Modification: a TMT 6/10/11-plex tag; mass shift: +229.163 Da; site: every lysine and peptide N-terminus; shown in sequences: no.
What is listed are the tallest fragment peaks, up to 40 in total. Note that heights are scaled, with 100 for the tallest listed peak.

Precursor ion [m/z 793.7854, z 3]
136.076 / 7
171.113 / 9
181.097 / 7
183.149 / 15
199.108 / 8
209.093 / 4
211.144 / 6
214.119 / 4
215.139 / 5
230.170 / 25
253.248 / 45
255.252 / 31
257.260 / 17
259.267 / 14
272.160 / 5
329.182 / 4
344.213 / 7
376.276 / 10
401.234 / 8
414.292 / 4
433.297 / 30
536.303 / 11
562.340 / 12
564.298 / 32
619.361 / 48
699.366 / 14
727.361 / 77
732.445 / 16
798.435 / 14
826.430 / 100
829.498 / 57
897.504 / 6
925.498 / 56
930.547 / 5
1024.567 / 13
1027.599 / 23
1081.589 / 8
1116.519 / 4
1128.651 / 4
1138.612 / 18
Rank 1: NGYYVVVGGITPTPLGEGK (prob. 99%)
Modified residues: only the fixed ones; Molecular formula: C104[13C]8H177N23[15N]2O31; Calculated mass: 2378.3251 Da; Share of listed intensity explained: 85%; Bonds covered: 18 of 18; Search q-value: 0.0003; Observed mass: 2378.334 Da
Fragment ions: 136.076: imm(Y), 171.113: internal GI, 181.097: internal TP-H2O, 183.149: internal PL-CO, 199.108: internal TP, 211.144: internal PL, 214.119: internal VGG, 215.139: internal IT, 230.170: intact tag, 272.160: internal GIT, 329.182: internal GGIT, 344.213: b1, 376.276: y1, 401.234: b2, 433.297: y2, 536.303: a3, 562.340: y3, 564.298: b3, 619.361: y4, 699.366: a4, 727.361: b4, 732.445: y5, 798.435: a5, 826.430: b5, 829.498: y6, 897.504: a6, 925.498: b6, 930.547: y7, 1024.567: b7, 1027.599: y8, 1081.589: b8, 1128.651: y9, 1138.612: b9

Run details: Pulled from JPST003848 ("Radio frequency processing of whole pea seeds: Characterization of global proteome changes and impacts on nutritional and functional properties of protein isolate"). In terms of species, the sample is from Lathyrus oleraceus subsp. oleraceus. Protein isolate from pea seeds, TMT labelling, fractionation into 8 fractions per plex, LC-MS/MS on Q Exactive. The protease here was trypsin. The mass spectrometer was Q Exactive.